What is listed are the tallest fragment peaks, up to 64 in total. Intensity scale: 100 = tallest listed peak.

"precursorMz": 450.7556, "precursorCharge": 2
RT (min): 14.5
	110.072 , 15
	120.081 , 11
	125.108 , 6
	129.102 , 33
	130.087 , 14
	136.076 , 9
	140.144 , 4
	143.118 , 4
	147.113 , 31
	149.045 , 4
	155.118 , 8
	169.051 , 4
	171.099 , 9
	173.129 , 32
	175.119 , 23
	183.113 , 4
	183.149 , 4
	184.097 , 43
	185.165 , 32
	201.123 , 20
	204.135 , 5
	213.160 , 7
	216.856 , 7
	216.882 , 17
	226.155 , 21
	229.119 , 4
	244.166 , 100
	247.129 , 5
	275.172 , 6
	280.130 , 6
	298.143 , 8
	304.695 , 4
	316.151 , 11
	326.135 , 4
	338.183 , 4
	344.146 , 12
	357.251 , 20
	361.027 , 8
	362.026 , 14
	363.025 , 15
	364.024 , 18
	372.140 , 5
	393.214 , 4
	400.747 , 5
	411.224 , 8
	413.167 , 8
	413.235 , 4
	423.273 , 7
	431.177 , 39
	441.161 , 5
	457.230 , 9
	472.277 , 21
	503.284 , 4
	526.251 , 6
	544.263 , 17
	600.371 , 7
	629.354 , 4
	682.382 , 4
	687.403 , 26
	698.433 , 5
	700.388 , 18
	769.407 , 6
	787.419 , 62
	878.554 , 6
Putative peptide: LSK[+100.0160]DLPK (prob. 90%)
Mods: succinylation on K3
Theoretical neutral mass: 899.4964 Da
Backbone bonds with an ion: 6 of 6
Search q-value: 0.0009
Peptide ends: one end was not made by the enzyme
Order taken from the database: none
Assigned peaks:
| m/z | ion |
|---|---|
| 244.166 | y2 |
| 787.419 | y6 |
| 431.177 | int. SK[+100.0160]D |
| 129.102 | y1-18 |
| 173.129 | a2 |
| 147.113 | y1 |
| 472.277 | y4 |
| 226.155 | y2-18 |
| 357.251 | y3 |
| 201.123 | b2 |
| 700.388 | y5 |
| 544.263 | b4 |
| 130.087 | y1-17 |
| 344.146 | int. K[+100.0160]D |
| 316.151 | int. SK[+100.0160] |
| 457.230 | int. K[+100.0160]DL |
| 413.167 | int. SK[+100.0160]D-18 |
| 411.224 | b3-18 |
| 769.407 | y6-18 |
| 526.251 | b4-18 |
| 183.113 | b2-18 |
| 229.119 | int. DL |
| 682.382 | y5-18 |

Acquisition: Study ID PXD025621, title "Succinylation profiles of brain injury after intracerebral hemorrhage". The sample was obtained from Mus musculus. The study asks how lysine succinylation of brain proteins changes after intracerebral hemorrhage in mice. Hemorrhage was induced by collagenase injection into the left striatum, with saline-injected sham controls. Brain tissue was taken 3 days later for label-free quantitative succinylproteomics, with three biological replicates per group. Experimental condition: strain: C57BL/6; material: brain tissue; treatment: sham (saline injection); time: 3 days after surgery; extract: succinyllysine-enriched peptides. The proteins were cleaved with trypsin. The fragmentation method was HCD, and the measurements were made on Q Exactive HF.